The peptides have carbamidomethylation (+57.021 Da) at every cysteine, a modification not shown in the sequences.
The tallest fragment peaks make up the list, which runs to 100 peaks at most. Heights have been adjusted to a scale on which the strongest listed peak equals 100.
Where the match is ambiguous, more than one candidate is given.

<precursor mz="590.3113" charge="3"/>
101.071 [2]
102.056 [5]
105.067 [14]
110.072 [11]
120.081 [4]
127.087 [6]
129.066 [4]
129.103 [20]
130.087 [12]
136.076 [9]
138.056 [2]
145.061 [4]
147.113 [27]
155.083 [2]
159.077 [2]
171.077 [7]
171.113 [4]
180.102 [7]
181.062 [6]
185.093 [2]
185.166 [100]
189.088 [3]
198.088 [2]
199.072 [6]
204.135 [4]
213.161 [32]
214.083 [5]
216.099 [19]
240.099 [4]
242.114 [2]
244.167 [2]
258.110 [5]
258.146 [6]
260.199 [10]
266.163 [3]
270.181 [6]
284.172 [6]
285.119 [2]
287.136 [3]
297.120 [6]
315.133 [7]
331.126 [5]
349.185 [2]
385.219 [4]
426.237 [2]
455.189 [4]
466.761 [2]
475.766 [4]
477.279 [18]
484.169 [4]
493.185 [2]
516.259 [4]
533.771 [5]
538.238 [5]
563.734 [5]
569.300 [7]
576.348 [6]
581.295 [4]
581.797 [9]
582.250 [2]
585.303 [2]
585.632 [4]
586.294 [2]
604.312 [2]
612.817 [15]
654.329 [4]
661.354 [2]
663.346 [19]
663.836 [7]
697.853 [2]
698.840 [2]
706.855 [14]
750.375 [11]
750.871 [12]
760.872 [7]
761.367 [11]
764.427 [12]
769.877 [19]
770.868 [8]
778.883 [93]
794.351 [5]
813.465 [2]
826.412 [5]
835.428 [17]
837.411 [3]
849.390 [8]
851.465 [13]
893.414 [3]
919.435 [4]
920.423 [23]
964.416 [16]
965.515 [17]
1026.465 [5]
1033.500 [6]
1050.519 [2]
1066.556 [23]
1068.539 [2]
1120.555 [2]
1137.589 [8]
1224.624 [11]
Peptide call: VLGSSTSATNSTSVSSRK [very high]
PTMs: none
Calculated monoisotopic mass: 1767.8963 Da
Precursor mass error: +8.9 ppm
Cleavages seen: 14 of 17
Protein: PCNA-associated factor (PCLAF, Q15004)
Position in protein: 25-42
Protein's organism: Homo sapiens
Residues the ladder does not order: T12-S13, S15-R17
Assigned peaks:
129.103 y1-H2O
130.087 y1-NH3
145.061 int GS
147.113 y1
159.077 int SA
171.077 int ST-H2O
171.113 int LG
185.166 a2
189.088 int ST
198.088 int TN-H2O
213.161 b2
216.099 int TN
258.146 int LGS
270.181 b3
287.136 int ATN
426.237 y8^2
477.279 y4
569.300 y11^2
576.348 y5
612.817 y12^2
654.329 y13-H2O^2
663.346 y13^2
697.853 y14-H2O^2
706.855 y14^2
750.375 y15^2
750.871 y15^2+i
764.427 y7
769.877 y16-H2O^2
778.883 y16^2
826.412 y17-H2O^2
835.428 y17^2
851.465 y8
965.515 y9
1066.556 y10
1120.555 y11-NH3
1137.589 y11
1224.624 y12

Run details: Species of origin: Homo sapiens. The sample: method: Q Exactive, LC-MS/MS. The enzyme used for digestion was trypsin. Fragmentation mode: HCD.